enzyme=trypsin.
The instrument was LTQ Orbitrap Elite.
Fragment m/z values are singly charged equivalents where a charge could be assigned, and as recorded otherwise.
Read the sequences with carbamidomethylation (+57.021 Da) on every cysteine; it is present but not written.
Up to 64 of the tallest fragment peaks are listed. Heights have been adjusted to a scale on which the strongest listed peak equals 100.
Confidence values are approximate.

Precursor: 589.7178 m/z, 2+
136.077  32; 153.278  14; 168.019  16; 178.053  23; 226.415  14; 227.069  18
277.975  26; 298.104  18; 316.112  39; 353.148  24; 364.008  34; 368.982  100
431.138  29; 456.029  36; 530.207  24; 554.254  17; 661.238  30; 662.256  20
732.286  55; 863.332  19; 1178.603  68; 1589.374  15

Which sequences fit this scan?
  EDAMAMVDHC | 99%

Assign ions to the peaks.
b2-18 227.069 | b3-18 298.104 | b3 316.112 | y3 431.138 | y4 530.207 | y6 732.286 | b8 863.332

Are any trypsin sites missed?
Zero.

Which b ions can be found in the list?
b3 and b8.

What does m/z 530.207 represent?
m/z 530.207: y4, the last 4 residues (VDHC), charge 1+.